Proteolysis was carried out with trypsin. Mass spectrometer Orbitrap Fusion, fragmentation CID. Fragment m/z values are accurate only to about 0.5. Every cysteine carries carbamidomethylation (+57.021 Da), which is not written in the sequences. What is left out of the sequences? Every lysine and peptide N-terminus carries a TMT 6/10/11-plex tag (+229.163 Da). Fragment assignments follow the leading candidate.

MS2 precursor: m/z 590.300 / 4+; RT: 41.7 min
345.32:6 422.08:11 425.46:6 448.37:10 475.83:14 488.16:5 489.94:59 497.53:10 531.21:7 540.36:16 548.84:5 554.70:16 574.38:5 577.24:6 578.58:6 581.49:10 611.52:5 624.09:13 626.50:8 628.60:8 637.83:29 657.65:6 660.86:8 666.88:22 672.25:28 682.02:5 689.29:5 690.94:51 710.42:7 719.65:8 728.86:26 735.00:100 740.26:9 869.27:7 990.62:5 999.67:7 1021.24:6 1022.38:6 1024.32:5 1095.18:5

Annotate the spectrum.
y3 +SWR = 448.37, y4 +E = 577.24, y5 +Y = 740.26, y6 +E = 869.27, y9²⁺ +RPE = 626.50, y10²⁺ +E = 690.94, b1 +D = 345.32, b3²⁺ +FK = 425.46, b4²⁺ +E = 489.94, b5²⁺ +E = 554.70, b8³⁺ +RPE = 497.53, b9³⁺ +E = 540.36, b11³⁺ +YE = 637.83, b12²⁺ +S = 999.67, b12³⁺ = 666.88, b13³⁺ +W = 728.86, b12-H2O²⁺ = 990.62

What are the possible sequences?
DFKEERPEEYESWR
How sure: 0.99
Other possibilities: none in contention

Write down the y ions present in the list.
y3, y4, y5, y6, y9 and y10.

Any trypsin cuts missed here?
Yes; the enzyme missed 1, after K3.

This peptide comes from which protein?
Elongin-A (ELOA, Q14241), residues 614 to 627.

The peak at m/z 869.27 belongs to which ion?
m/z 869.27 is identified as y6, representing the last 6 residues (EYESWR), charge 1+.